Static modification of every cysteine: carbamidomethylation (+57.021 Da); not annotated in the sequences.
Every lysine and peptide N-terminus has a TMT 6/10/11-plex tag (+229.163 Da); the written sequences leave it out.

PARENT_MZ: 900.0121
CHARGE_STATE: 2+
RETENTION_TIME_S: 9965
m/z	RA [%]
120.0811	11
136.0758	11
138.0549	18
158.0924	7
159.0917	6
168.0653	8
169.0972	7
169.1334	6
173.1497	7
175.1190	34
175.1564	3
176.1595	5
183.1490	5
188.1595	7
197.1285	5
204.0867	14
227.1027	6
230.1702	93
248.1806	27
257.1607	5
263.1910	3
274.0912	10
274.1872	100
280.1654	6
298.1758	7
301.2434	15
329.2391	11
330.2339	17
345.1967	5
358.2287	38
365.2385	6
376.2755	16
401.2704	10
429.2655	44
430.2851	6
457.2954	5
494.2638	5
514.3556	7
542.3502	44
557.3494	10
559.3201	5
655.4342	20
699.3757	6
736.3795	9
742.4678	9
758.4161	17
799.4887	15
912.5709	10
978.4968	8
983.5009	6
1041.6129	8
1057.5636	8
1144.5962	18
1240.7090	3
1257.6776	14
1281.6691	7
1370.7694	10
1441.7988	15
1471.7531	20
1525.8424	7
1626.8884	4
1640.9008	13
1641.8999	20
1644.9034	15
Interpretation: QALISGIEAQLGDVR [very strong]
Elemental formula: C75[13C]4H136N21[15N]O25; Monoisotopic mass: 1798.0152 Da; Error: -3.1 ppm; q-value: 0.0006; Source protein: Keratin, type I cytoskeletal 19 (KRT19, P08727); Organism: Homo sapiens; Measured neutral mass: 1798.010 Da; Order not fixed by the main ion series: A9-Q10, L11-D13
Annotated peaks:
* 175.1190 = y(1)
* 274.1872 = y(2)
* 559.3201 = y(5)
* 758.4161 = y(7)
* 1057.5636 = y(10)
* 1144.5962 = y(11)
* 1257.6776 = y(12)
* 1370.7694 = y(13)
* 1441.7988 = y(14)
* 358.2287 = b(1)
* 429.2655 = b(2)
* 542.3502 = b(3)
* 655.4342 = b(4)
* 742.4678 = b(5)
* 799.4887 = b(6)
* 912.5709 = b(7)
* 1041.6129 = b(8)
* 1240.7090 = b(10)
* 1525.8424 = b(13)
* 158.0924 = y(1)-NH3
* 257.1607 = y(2)-NH3
* 330.2339 = a(1)
* 401.2704 = a(2)
* 514.3556 = a(3)
* 230.1702 = tag ion

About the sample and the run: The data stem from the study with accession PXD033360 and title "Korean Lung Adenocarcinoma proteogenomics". The sample under study is from Homo sapiens. Sample conditions: material: lung tissue; clinical group: never-smoker lung adenocarcinoma without EGFR or ALK alteration; extract: tryptic peptides, high-pH reversed-phase fraction, global proteome; fraction: 2. The peptides result from digestion with trypsin. The instrument in this experiment was Q Exactive; ions were fragmented by HCD.